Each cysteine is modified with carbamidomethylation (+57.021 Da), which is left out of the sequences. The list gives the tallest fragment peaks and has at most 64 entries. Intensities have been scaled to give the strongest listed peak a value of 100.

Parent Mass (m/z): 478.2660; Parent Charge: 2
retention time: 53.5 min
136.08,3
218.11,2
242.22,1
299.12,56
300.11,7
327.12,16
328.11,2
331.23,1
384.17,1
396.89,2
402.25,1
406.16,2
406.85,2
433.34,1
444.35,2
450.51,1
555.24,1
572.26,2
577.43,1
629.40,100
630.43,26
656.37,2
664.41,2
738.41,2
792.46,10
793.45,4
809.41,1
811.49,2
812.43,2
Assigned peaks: [(218.11, "y2+"), (331.23, "y3+"), (444.35, "y4+"), (629.40, "y6+"), (792.46, "y7+"), (396.89, "y7++"), (327.12, "b2+"), (738.41, "b6+"), (809.41, "b7+"), (299.12, "a2+"), (630.43, "y6+ M+1"), (793.45, "y7+ M+1")]
Candidates, best first: {"YYGQLLAK": 0.99}
Chemical formula: C46H70N10O12
Share of listed intensity explained: 87%
Backbone bonds with an ion: 6 of 7
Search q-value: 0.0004
Precursor neutral mass: 954.517 Da
Residues the ladder does not order: G3-Q4

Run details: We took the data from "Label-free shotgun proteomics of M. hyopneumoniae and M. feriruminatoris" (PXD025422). Species in the dataset: Mesomycoplasma hyopneumoniae 232 and Mycoplasma feriruminatoris. Conditions of this sample: strain: 232; material: cells; medium: Hayflick medium without glucose with 0.5% sodium pyruvate; time: 48 h growth. Digestion was done with trypsin. Measured on LTQ Orbitrap Velos (CID). MS2 resolution: low (0.5 m/z tolerance).